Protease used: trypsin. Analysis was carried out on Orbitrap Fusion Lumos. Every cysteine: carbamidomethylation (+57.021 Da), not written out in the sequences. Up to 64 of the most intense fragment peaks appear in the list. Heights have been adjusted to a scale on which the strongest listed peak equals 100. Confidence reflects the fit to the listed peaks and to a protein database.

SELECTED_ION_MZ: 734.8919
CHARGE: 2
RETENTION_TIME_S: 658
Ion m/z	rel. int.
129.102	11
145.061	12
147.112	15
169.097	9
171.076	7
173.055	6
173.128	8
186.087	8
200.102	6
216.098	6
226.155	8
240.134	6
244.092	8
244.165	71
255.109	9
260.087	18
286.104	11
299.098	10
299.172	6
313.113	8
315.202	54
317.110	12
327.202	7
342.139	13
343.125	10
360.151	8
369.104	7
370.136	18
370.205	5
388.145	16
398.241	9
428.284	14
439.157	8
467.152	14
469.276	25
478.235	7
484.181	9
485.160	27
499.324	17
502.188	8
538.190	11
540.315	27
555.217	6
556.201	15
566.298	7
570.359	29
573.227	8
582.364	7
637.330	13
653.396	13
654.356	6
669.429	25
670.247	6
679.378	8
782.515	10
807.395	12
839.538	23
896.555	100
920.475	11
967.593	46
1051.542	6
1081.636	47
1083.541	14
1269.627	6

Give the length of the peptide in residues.
Its length is 17 residues.

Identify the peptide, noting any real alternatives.
SGDGANAGGLVAAIAPK
How sure: 0.99

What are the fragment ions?
y_1 +K: 147.112
y_2 +P: 244.165
y_3 +A: 315.202
y_4 +I: 428.284
y_5 +A: 499.324
y_6 +A: 570.359
y_7 +V: 669.429
y_8 +L: 782.515
y_9 +G: 839.538
y_10 +G: 896.555
y_11 +A: 967.593
y_12 +N: 1081.636
b_2 +SG: 145.061
b_3 +D: 260.087
b_4 +G: 317.110
b_5 +A: 388.145
b_6 +N: 502.188
b_7 +A: 573.227
y_1-H2O: 129.102
y_2-H2O: 226.155
y_15-NH3(2+): 654.356
b_4-H2O: 299.098
b_5-H2O: 370.136
b_6-H2O: 484.181
b_6-NH3: 485.160
b_7-H2O: 555.217
b_7-NH3: 556.201
b_9-NH3: 670.247
a_5: 360.151
internal AP: 169.097
internal GD: 173.055
internal AN: 186.087
internal DGA: 244.092
internal AGGL: 299.172
internal GGLV: 327.202

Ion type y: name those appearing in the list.
y1, y2, y3, y4, y5, y6, y7, y8, y9, y10, y11 and y12.